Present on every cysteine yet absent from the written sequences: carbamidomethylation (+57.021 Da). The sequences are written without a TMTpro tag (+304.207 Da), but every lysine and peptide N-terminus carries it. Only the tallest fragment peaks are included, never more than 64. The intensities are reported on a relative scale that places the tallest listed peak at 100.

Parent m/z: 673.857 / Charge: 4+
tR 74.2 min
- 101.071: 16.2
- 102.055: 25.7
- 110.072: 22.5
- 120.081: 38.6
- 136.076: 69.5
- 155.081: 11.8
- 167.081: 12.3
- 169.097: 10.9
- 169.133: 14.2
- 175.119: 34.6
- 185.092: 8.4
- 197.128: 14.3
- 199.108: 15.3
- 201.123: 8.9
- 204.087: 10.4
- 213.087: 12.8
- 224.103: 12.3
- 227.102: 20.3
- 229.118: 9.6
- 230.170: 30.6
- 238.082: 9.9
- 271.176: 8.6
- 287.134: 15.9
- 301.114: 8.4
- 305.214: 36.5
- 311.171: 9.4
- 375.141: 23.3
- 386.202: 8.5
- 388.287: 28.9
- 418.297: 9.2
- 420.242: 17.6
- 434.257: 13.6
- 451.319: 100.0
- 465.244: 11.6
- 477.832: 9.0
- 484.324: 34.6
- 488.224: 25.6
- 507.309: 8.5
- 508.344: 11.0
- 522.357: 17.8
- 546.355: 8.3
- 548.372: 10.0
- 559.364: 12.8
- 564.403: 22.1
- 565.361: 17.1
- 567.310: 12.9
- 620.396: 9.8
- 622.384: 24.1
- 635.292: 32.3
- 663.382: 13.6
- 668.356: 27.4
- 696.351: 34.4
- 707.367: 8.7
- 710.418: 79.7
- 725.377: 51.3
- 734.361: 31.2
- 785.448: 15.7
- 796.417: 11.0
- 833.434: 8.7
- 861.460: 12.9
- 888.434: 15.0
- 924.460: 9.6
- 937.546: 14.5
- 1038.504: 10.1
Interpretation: EFDLDGNTVNQGLTVYGNK - 0.90
Modified residues: only the fixed ones; Elemental formula: C106[13C]14H188N26[15N]4O39; Monoisotopic mass: 2691.4001 Da; Share of listed intensity explained: 33%; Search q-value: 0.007; Measured neutral mass: 2691.399 Da; Stretches of unproven order: F2-D3, L4-D5, G6-V15
Ion assignments:
- 101.071: Imm-Q
- 102.055: Imm-E
- 120.081: Imm-F
- 136.076: Imm-Y
- 305.214: whole tag
- 434.257: b1
- 451.319: y1
- 565.361: y2
- 622.384: y3
- 668.356: a3
- 696.351: b3
- 785.448: y4
- 924.460: b5

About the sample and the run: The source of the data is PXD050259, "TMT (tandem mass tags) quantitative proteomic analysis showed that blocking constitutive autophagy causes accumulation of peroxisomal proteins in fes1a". The specimen is from Arabidopsis thaliana. The proteins were cleaved with trypsin. Fragment spectra were generated by HCD and measured on Q Exactive HF.